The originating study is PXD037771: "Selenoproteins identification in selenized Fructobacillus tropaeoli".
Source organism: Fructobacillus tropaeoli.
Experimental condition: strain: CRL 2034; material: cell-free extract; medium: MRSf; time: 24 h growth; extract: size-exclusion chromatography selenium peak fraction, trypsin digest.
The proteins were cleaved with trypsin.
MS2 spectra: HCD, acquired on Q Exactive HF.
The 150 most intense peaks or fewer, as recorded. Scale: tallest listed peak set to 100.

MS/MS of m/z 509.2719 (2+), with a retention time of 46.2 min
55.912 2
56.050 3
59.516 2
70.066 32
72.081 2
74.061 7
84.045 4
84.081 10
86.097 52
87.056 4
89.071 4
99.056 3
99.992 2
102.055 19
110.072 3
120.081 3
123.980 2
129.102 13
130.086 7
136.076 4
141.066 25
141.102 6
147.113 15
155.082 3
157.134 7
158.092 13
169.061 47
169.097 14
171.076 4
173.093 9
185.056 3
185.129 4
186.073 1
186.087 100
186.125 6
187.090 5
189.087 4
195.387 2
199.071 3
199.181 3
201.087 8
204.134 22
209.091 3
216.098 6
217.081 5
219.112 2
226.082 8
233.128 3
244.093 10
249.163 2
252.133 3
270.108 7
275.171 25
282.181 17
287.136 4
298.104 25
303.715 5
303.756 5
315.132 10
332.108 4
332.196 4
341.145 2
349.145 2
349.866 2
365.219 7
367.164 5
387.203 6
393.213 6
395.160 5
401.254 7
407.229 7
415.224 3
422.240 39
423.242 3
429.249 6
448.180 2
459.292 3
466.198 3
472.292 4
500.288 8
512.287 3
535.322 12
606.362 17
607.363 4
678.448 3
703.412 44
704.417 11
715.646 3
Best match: ANEPALFAGK
Reliability: 0.99
Modified residues: none
Elemental formula: C46H72N12O14
Mass error: +0.1 ppm
Bonds covered: 8 of 9
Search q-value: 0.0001
From protein: DNA-directed RNA polymerase subunit beta' (rpoC, A0A3F3H2A3)
Residues: 1105-1114
Protein's organism: Fructobacillus tropaeoli
Precursor neutral mass: 1016.529 Da
Stretches of unproven order: A1-N2
Fragment assignments: 70.066 (immonium P), 84.045 (immonium E-H2O), 84.081 (immonium K-NH3), 86.097 (immonium L/I), 87.056 (immonium N), 102.055 (immonium E), 120.081 (immonium F), 129.102 (y1-H2O), 130.086 (y1-NH3), 141.102 (int PA-CO), 147.113 (y1), 157.134 (int AL-CO), 158.092 (a2), 169.061 (b2-NH3), 169.097 (int PA), 185.129 (int AL), 186.087 (b2), 186.125 (y2-H2O), 187.090 (b2 13C), 204.134 (y2), 216.098 (int NE-CO), 219.112 (int FA), 226.082 (int NE-H2O), 244.093 (int NE), 275.171 (y3), 282.181 (int PAL), 287.136 (a3), 298.104 (b3-NH3), 315.132 (b3), 332.196 (int ALF), 341.145 (int NEP), 395.160 (b4-NH3), 422.240 (y4), 423.242 (y4 13C), 429.249 (int PALF), 466.198 (b5-NH3), 500.288 (int PALFA), 535.322 (y5), 606.362 (y6), 607.363 (y6 13C), 703.412 (y7), 704.417 (y7 13C)